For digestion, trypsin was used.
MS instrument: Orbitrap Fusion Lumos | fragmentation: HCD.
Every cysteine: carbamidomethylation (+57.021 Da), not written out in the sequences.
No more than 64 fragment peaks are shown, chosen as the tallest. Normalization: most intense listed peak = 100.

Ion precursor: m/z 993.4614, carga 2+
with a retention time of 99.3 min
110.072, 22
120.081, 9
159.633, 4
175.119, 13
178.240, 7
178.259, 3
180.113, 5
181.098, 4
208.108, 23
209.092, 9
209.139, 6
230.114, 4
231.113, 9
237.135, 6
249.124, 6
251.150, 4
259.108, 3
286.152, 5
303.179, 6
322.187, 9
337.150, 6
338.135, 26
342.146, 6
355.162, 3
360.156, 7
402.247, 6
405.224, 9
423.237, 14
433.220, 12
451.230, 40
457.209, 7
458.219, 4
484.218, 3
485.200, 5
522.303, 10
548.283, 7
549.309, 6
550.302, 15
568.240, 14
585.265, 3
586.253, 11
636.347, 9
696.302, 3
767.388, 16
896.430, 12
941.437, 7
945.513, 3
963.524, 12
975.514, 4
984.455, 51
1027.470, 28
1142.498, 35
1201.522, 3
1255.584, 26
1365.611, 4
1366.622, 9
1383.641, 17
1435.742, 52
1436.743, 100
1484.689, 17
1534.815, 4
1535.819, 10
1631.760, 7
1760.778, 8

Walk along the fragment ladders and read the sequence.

The precursor at m/z 993.4614, charge 2+, has a neutral mass of 1984.908 Da.

Starting from water plus a proton (19.018), the y series reads from the C-terminus:
y1 175.119: +156.101 = R
y2 303.179: +128.060 = Q
y3 402.247: +99.068 = V
y4 549.309: +147.062 = F
y5 636.347: +87.038 = S
y6 767.388: +131.041 = M
y7 896.430: +129.042 = E
y8 1027.470: +131.040 = M
y9 1142.498: +115.028 = D
y10 1255.584: +113.086 = L/I
y11 1383.641: +128.057 = Q
y12 1484.689: +101.048 = T
y13 1631.760: +147.071 = F
Intact peptide (MH+) less the final y ion: 354.16 = residues not identified by this step

So far the sequence reads {354.16}FTQLDMEMSFVQR, with masses in place of the unread parts. Read L as L or I.

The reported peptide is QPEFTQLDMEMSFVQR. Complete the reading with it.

354.16 = QPE (calculated 354.154)
Calculated mass 1984.902 Da; observed 1984.908 Da.

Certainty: 0.99
Fragment annotation:
- imm(F), 120.081
- y1, 175.119
- b2-H2O, 208.108
- b2-NH3, 209.092
- internal TQ, 230.114
- internal FT-H2O, 231.113
- internal FT, 249.124
- y2-NH3, 286.152
- y2, 303.179
- b3-H2O, 337.150
- b3-NH3, 338.135
- b3, 355.162
- y3, 402.247
- b4-H2O, 484.218
- b4-NH3, 485.200
- y4, 549.309
- b5-H2O, 585.265
- b5-NH3, 586.253
- y5, 636.347
- y6, 767.388
- y7, 896.430
- b8-H2O, 941.437
- parent-H2O++, 984.455
- y8, 1027.470
- y9, 1142.498
- b10-H2O, 1201.522
- y10, 1255.584
- y11-NH3, 1366.622
- y11, 1383.641
- y12, 1484.689
- y13, 1631.760